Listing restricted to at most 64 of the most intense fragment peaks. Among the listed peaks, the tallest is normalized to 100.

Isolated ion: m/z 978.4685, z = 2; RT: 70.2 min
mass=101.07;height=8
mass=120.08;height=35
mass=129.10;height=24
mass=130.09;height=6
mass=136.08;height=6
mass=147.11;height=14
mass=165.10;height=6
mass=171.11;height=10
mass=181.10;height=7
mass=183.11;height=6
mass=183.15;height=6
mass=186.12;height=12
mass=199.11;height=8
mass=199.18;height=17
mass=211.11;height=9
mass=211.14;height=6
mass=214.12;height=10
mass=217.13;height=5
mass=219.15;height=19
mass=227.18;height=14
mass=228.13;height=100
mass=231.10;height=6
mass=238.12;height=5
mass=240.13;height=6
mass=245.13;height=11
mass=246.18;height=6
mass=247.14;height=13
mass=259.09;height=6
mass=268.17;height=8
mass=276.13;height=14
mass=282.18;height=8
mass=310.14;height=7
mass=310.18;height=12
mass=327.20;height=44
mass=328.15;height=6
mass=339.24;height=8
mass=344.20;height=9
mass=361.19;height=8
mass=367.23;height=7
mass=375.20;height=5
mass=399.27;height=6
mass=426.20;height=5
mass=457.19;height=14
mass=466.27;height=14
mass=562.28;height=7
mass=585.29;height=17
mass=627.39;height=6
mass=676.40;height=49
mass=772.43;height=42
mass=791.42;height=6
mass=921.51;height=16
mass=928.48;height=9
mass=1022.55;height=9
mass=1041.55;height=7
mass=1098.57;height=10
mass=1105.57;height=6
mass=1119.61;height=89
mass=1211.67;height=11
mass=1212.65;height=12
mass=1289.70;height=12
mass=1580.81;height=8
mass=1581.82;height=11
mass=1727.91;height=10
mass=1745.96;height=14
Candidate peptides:
- VFEEWC[+57.0215]SFVPLAQESK (confidence 0.90)
Modified residues: carbamidomethylation on C6
Calculated monoisotopic mass: 1954.9135 Da
Precursor mass error: +4.6 ppm
Explained intensity: 19%
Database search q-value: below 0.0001
Protein match: Methyl-accepting chemotaxis protein (FUT82_16140, A0A0B7GWI5)
Neutral mass: 1954.922 Da
Order not shown by the fragments: V1-F2, E3-C6, S7-V9, P10-L11, A12-S15
Peaks accounted for:
mass=101.07;height=8 "imm(Q)"
mass=120.08;height=35 "imm(F)"
mass=129.10;height=24 "y1-18"
mass=130.09;height=6 "y1-17"
mass=136.08;height=6 "?"
mass=147.11;height=14 "y1"
mass=165.10;height=6 "?"
mass=171.11;height=10 "?"
mass=181.10;height=7 "?"
mass=183.11;height=6 "?"
mass=183.15;height=6 "?"
mass=186.12;height=12 "?"
mass=199.11;height=8 "?"
mass=199.18;height=17 "?"
mass=211.11;height=9 "?"
mass=211.14;height=6 "?"
mass=214.12;height=10 "?"
mass=217.13;height=5 "?"
mass=219.15;height=19 "a2"
mass=227.18;height=14 "?"
mass=228.13;height=100 "?"
mass=231.10;height=6 "?"
mass=238.12;height=5 "?"
mass=240.13;height=6 "?"
mass=245.13;height=11 "?"
mass=246.18;height=6 "?"
mass=247.14;height=13 "b2"
mass=259.09;height=6 "?"
mass=268.17;height=8 "?"
mass=276.13;height=14 "?"
mass=282.18;height=8 "?"
mass=310.14;height=7 "?"
mass=310.18;height=12 "?"
mass=327.20;height=44 "?"
mass=328.15;height=6 "?"
mass=339.24;height=8 "?"
mass=344.20;height=9 "?"
mass=361.19;height=8 "?"
mass=367.23;height=7 "?"
mass=375.20;height=5 "?"
mass=399.27;height=6 "?"
mass=426.20;height=5 "?"
mass=457.19;height=14 "?"
mass=466.27;height=14 "?"
mass=562.28;height=7 "y5"
mass=585.29;height=17 "?"
mass=627.39;height=6 "?"
mass=676.40;height=49 "?"
mass=772.43;height=42 "y7"
mass=791.42;height=6 "?"
mass=921.51;height=16 "?"
mass=928.48;height=9 "?"
mass=1022.55;height=9 "?"
mass=1041.55;height=7 "?"
mass=1098.57;height=10 "?"
mass=1105.57;height=6 "y10"
mass=1119.61;height=89 "?"
mass=1211.67;height=11 "?"
mass=1212.65;height=12 "?"
mass=1289.70;height=12 "?"
mass=1580.81;height=8 "?"
mass=1581.82;height=11 "?"
mass=1727.91;height=10 "?"
mass=1745.96;height=14 "?"
Looks chimeric with: INVFQPTEEKPFVLGLPTGSTPLGVYK (3+), giving 228.13 [b2], 310.18 [y2], 327.20 [b3], 466.27 [y4], 676.40 [y6], 921.51 [y9], 1022.55 [y10], 1119.61 [y11]

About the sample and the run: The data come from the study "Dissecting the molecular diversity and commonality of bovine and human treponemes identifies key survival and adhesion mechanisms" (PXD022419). Conditions of this sample: material: cell pellet. The digestion used trypsin. Data acquired on Q Exactive.